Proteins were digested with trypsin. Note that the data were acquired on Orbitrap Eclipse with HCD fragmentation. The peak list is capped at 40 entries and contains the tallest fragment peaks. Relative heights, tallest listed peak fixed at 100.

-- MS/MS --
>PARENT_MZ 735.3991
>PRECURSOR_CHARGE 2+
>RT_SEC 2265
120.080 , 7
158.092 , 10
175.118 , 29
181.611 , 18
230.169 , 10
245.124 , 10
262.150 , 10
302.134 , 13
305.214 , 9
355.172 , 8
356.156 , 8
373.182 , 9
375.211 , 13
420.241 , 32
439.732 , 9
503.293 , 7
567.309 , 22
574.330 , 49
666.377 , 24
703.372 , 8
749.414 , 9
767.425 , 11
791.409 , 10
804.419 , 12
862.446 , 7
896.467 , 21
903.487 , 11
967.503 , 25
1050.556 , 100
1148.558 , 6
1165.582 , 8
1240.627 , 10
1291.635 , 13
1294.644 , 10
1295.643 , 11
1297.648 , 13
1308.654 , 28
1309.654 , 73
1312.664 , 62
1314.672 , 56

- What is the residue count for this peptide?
  Residues: 10.

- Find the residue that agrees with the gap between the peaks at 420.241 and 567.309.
  Taking the difference yields 147.068, in agreement with phenylalanine (F), residue mass 147.068.

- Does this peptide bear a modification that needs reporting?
  Yes, namely a TMTpro tag on the N-terminus.

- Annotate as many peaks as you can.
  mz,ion
175.12,y1
262.15,y2
503.29,y4
574.33,y5
703.37,y6
804.42,y7
903.49,y8
1050.56,y9
420.24,b1
567.31,b2
666.38,b3
767.43,b4
896.47,b5
967.50,b6
158.09,y1-17
245.12,y2-17
373.18,y3-17
749.41,b4-18
302.13,TEA internal
120.08,imm(F)
305.21,tag ion

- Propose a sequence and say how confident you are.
  (+304.21)-DFVTEALQSR [very high, 99%]

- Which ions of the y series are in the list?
  y1, y2, y4, y5, y6, y7, y8 and y9.

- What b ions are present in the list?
  b1, b2, b3, b4, b5 and b6.